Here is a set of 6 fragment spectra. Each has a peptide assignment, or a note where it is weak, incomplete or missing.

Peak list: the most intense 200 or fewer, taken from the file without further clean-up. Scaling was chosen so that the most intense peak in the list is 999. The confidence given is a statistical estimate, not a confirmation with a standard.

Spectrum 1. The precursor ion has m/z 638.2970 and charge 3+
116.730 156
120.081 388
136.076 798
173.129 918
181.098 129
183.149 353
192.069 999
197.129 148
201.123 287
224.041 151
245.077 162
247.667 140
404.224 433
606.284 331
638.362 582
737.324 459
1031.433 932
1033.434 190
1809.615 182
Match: SLDELNPIYMMSDSGAR[+14.0157] (35%)
Annotation: 404.224 = y(4)+, 606.284 = y(6)+, 737.324 = y(7)+, 1031.433 = y(9)+, 201.123 = b(2)+, 173.129 = a(2)+, 245.077 = int DE, 136.076 = Y immonium

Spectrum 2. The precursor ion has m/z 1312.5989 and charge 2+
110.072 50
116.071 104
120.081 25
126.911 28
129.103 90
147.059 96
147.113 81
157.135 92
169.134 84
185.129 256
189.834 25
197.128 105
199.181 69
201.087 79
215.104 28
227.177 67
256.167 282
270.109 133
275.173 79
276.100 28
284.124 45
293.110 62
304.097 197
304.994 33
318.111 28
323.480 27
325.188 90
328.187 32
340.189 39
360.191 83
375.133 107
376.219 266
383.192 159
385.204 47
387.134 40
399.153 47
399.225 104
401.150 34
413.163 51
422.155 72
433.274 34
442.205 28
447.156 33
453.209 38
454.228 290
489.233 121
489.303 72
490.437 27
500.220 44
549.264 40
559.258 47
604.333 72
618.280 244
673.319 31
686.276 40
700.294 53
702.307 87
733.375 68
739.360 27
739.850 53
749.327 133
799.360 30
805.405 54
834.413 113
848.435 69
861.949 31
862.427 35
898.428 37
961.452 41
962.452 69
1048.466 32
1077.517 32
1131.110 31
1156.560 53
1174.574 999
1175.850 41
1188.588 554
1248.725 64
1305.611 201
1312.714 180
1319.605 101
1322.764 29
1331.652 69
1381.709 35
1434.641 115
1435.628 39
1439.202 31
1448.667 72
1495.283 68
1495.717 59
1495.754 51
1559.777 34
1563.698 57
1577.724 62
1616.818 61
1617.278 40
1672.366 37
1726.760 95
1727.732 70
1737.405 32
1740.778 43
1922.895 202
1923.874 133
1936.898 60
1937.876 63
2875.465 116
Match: ALAEC[+71.0371]E[+14.0157]PVYEEMPGWTEDITGAK (35%)
Annotation: 147.113 = y(1)+, 275.173 = y(3)+, 376.219 = y(4)+, 489.303 = y(5)+, 604.333 = y(6)+, 733.375 = y(7)+, 834.413 = y(8)+, 1077.517 = y(10)+, 1174.574 = y(11)+, 1305.611 = y(12)+, 1434.641 = y(13)+, 1563.698 = y(14)+, 1726.760 = y(15)+, 1922.895 = y(17)+, 185.129 = b(2)+, 256.167 = b(3)+, 385.204 = b(4)+, 559.258 = b(5)+, 702.307 = b(6)+, 799.360 = b(7)+, 898.428 = b(8)+, 1319.605 = b(11)+, 129.103 = y(1)-H2O+, 1156.560 = y(11)-H2O+, 157.135 = a(2)+, 340.189 = int E[+14.0157]PV, 360.191 = int PVY, 375.133 = int AEC[+71.0371], 422.155 = int YEE, 442.205 = int PGWT, 447.156 = int EC[+71.0371]E[+14.0157], 489.233 = int PVYE, 618.280 = int PVYEE, 686.276 = int PGWTED

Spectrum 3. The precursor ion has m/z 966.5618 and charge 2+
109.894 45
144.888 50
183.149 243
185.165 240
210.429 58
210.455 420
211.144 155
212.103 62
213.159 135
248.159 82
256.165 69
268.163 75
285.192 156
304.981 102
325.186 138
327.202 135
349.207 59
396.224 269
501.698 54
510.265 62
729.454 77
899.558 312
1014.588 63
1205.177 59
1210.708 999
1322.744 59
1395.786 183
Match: no peptide assigned

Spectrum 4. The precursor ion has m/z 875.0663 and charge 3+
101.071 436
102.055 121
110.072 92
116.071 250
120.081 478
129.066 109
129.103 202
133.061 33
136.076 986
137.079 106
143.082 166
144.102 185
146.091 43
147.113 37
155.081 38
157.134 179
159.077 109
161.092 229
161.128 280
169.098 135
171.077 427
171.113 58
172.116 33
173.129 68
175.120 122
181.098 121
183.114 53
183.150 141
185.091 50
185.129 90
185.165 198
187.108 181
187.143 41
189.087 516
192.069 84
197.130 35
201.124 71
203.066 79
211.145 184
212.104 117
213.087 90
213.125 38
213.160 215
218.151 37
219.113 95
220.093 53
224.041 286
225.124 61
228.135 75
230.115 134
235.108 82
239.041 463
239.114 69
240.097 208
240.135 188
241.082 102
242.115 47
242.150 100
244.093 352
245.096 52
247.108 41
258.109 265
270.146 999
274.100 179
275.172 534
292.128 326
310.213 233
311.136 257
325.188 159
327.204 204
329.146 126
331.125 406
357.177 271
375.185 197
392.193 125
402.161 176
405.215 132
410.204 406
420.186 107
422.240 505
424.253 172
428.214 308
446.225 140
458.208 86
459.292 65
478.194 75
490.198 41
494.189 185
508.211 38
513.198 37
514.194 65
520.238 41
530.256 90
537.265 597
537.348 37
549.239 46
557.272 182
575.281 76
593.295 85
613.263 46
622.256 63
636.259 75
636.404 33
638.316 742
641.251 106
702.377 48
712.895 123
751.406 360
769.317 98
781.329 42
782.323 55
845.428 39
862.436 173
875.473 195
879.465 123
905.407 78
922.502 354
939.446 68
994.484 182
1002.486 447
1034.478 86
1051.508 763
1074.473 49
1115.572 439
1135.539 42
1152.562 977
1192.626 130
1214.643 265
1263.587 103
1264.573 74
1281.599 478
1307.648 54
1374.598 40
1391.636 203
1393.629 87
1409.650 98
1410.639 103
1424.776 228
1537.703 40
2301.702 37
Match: not identified

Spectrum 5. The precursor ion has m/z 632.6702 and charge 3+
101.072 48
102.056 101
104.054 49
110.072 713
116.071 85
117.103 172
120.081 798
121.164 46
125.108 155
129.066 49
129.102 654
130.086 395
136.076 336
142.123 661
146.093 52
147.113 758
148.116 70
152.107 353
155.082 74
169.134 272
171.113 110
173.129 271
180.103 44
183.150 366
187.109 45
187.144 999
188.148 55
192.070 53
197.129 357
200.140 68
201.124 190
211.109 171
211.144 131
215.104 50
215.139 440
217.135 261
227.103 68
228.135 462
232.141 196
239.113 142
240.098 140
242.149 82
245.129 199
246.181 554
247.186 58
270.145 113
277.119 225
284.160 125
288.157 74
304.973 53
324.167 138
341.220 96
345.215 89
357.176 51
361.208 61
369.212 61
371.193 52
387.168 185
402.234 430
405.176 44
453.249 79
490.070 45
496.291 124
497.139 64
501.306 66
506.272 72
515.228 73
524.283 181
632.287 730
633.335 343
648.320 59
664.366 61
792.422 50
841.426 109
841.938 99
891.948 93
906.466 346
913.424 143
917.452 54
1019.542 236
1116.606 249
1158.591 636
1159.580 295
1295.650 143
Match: LTSISVHPE[+14.0157]LSE[+14.0157]DVDVK (40%) or LTSISVHPELSE[+14.0157]D[+14.0157]VDVK (20%) or LTSISVHPE[+14.0157]LSED[+14.0157]VDVK (20%)
These differ only in where the modification sits.
Annotation (top candidate): 147.113 = y(1)+, 246.181 = y(2)+, 361.208 = y(3)+, 288.157 = y(5)++, 1158.591 = y(10)+, 1295.650 = y(11)+, 215.139 = b(2)+, 129.102 = y(1)-H2O+, 130.086 = y(1)-NH3+, 197.129 = b(2)-H2O+, 284.160 = b(3)-H2O+, 187.144 = a(2)+, 324.167 = int SVH, 110.072 = H immonium, 148.116 = y(1)+ isotope, 188.148 = a(2)+ isotope, 247.186 = y(2)+ isotope

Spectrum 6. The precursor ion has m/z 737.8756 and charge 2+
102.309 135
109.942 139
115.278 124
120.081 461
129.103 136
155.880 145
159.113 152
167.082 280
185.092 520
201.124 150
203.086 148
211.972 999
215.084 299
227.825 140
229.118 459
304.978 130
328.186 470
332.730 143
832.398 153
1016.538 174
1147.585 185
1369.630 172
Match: DLVMIANDVN[+0.9840]EIK (40%) or DLVMIAN[+0.9840]DVNEIK (40%)
These differ only in where the modification sits.
Annotation (top candidate): 832.398 = y(7)+, 1016.538 = y(9)+, 1147.585 = y(10)+, 229.118 = b(2)+, 328.186 = b(3)+, 129.103 = y(1)-H2O+, 201.124 = a(2)+

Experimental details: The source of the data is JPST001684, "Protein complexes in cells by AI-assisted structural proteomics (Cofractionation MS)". Sample species: Bacillus subtilis subsp. subtilis str. 168. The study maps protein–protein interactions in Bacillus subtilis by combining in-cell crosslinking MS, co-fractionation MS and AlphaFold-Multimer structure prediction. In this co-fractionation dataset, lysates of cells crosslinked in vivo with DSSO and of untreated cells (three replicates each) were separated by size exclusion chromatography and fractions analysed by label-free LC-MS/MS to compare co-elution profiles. The proteins were cleaved with trypsin. Data acquired on Q Exactive.